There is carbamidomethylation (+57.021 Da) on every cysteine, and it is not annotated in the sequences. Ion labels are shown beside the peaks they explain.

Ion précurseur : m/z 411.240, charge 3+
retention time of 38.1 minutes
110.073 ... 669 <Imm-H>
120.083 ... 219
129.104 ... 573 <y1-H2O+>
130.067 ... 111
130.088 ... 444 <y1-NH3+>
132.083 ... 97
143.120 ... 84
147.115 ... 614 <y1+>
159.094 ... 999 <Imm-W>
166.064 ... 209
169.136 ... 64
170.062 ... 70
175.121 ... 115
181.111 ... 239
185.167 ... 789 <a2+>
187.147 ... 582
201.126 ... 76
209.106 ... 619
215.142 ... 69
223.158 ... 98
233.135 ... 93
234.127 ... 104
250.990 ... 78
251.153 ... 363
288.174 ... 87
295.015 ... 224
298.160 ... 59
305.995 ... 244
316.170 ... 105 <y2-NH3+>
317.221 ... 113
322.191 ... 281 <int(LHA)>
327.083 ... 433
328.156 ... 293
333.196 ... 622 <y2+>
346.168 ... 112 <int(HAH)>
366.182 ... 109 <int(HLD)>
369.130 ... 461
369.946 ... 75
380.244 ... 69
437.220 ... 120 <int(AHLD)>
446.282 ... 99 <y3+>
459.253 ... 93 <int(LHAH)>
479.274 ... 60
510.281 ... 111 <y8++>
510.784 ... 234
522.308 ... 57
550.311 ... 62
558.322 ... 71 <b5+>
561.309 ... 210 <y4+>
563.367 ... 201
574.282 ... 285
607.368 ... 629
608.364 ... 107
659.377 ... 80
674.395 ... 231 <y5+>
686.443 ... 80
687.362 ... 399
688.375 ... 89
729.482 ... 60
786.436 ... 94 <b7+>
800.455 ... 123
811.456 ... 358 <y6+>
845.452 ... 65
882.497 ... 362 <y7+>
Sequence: VLHAHLDIWK
Chance of being right: 0.99
PTMs: none | Formula: C59H90N16O13 | Calculated mass: 1230.6873 Da | Intensity explained: 47% | Bond coverage: 8 of 9 | Protein match: SAM pointed domain-containing Ets transcription factor (SPDEF, O95238) | Protein positions: 201-210 | Precursor neutral mass: 1230.698 Da

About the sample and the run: Taxonomy: Homo sapiens. The experiment used HCD for fragmentation.